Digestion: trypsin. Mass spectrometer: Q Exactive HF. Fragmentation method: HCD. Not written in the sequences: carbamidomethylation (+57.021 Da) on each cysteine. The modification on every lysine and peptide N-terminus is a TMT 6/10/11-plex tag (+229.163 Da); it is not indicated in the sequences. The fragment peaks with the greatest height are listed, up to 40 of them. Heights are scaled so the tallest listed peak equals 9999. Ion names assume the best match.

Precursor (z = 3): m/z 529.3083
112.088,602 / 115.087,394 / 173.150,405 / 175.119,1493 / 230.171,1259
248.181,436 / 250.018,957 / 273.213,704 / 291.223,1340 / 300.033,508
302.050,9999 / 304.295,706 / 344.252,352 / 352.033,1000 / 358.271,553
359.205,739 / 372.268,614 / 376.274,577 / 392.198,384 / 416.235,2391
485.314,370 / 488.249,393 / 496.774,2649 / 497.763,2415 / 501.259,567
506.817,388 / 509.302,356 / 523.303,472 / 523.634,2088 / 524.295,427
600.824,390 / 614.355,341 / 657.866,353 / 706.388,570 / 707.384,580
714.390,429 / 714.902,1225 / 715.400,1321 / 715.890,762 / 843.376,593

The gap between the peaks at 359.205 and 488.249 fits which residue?
That is a gap of 129.044, so it matches glutamate (E) (residue mass 129.043).

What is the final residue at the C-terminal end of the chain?
Arginine [R].

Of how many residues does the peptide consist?
Peptide length = 9 residues.

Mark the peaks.
175.119 y1 +R; 359.205 y3 +SP; 488.249 y4 +E; 843.376 y7 +PEE; 600.824 y8^2+ +K; 372.268 b2^2+ +RK; 485.314 b4^2+ +PE; 614.355 b6^2+ +EE; 657.866 b7^2+ +S; 706.388 b8^2+ +P; 358.271 a1; 523.303 parent-18^3+; 523.634 parent-17^3+; 112.088 immonium R-17; 230.171 whole tag

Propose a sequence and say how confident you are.
RKPEEESPR
Certainty: 0.99

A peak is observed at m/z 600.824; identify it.
Ion: y8^2+. m/z: 600.824. Corresponds to the last 8 residues (KPEEESPR), charge 2+.

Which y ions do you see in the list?
y1, y3, y4, y7 and y8.